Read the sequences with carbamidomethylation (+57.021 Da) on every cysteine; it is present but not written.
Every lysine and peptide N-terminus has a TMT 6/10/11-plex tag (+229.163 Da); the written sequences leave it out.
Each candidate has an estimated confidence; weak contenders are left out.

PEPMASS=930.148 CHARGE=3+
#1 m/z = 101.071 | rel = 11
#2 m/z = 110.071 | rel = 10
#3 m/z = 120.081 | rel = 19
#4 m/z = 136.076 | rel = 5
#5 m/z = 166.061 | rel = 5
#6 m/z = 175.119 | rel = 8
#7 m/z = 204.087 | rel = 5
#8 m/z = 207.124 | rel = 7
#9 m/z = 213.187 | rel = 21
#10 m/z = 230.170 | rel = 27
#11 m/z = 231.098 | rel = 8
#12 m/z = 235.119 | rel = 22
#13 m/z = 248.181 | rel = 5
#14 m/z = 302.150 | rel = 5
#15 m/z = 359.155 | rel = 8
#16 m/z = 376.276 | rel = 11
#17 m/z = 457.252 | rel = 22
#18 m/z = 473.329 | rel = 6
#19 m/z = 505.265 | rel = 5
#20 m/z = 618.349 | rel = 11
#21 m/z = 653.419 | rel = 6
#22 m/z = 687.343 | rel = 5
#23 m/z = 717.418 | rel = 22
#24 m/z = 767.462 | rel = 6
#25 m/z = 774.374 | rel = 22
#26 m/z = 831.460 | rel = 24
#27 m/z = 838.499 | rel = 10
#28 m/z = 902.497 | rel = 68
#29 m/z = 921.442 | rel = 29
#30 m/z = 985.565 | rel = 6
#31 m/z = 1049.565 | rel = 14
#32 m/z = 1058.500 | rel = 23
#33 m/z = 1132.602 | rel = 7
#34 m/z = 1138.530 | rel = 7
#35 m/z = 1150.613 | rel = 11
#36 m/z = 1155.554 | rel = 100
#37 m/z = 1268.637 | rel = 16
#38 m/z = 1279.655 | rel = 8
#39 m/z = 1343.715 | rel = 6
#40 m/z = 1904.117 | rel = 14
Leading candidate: QM(ox)LVNAFTEQILPHFSTEGPQR
ID confidence: 99%
Modifications: oxidation on M2 | Molecular formula: C121[13C]4H195N32[15N]O37S | Monoisotopic mass: 2787.4217 Da | Explained intensity: 88% | Backbone bonds with an ion: 16 of 21 | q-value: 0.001 | Organism: Homo sapiens | Measured neutral mass: 2787.422 Da
Identified fragments:
m/z 101.071: immonium Q
m/z 110.071: immonium H
m/z 120.081: immonium F
m/z 175.119: y1
m/z 207.124: int. PH-CO
m/z 230.170: tag ion
m/z 231.098: int. TE
m/z 235.119: int. PH
m/z 359.155: int. TEQ
m/z 457.252: y4
m/z 505.265: b2
m/z 618.349: b3
m/z 653.419: b4-CH4SO
m/z 687.343: y6
m/z 717.418: b4
m/z 767.462: b5-CH4SO
m/z 774.374: y7
m/z 831.460: b5
m/z 838.499: b6-CH4SO
m/z 902.497: b6
m/z 921.442: y8
m/z 985.565: b7-CH4SO
m/z 1049.565: b7
m/z 1058.500: y9
m/z 1132.602: b8-H2O
m/z 1138.530: y10-NH3
m/z 1150.613: b8
m/z 1155.554: y10
m/z 1268.637: y11
m/z 1279.655: b9
m/z 1343.715: b10-CH4SO

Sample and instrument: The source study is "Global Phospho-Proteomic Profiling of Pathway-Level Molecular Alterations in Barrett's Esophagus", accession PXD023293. The biological source of the sample is Homo sapiens. Protein digestion was performed with trypsin. The measurements were made on Q Exactive HF-X. Fragments with a clear isotope pattern were recalculated as singly charged ions.